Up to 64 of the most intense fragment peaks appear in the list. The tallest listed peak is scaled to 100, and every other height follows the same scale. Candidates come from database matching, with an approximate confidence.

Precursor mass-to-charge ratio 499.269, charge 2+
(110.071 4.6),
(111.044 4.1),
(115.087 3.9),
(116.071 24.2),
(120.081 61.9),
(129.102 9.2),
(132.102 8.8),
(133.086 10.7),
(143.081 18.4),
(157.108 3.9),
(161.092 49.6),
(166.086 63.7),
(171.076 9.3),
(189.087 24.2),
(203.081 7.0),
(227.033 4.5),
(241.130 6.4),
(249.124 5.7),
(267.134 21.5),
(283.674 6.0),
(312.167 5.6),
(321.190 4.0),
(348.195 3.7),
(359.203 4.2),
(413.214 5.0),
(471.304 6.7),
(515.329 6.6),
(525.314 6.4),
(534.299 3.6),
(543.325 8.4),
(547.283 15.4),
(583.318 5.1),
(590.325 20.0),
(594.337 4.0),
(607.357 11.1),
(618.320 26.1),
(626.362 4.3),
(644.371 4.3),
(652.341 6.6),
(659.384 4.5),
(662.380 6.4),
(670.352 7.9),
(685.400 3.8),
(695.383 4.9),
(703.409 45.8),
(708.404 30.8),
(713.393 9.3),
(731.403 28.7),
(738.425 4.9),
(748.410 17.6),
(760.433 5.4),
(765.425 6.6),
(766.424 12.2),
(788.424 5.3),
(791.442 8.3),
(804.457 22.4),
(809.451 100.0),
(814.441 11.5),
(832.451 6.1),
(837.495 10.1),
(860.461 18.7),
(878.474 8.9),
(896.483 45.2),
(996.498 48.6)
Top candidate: TSTTRALTF
Reliability: confident, 99%
Molecular formula: C43H72N12O15
Calculated monoisotopic mass: 996.5240 Da
Matched intensity: 65%
Protein's organism: Homo sapiens
Order not shown by the fragments: none
Annotation:
120.081 → imm F
161.092 → a(2)
166.086 → y(1)
171.076 → b(2)-18
189.087 → b(2)
249.124 → y(2)-18
267.134 → y(2)
359.203 → TTR internal
547.283 → b(5)
590.325 → y(5)-17
607.357 → y(5)
618.320 → b(6)
703.409 → a(7)
708.404 → y(6)
713.393 → b(7)-18
731.403 → b(7)
791.442 → y(7)-18
804.457 → a(8)
809.451 → y(7)
814.441 → b(8)-18
832.451 → b(8)
878.474 → y(8)-18
896.483 → y(8)

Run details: The sample analysed here came from Homo sapiens. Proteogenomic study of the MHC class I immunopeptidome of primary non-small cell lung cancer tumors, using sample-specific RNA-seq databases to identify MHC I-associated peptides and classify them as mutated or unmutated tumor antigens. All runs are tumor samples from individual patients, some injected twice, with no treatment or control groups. Experimental condition: material: lung tumor tissue; clinical group: non-small cell lung carcinoma; extract: MHC class I immunoprecipitation (W6/32), eluted peptides. There was no protease digestion in this experiment. The spectra were recorded on orbitrap.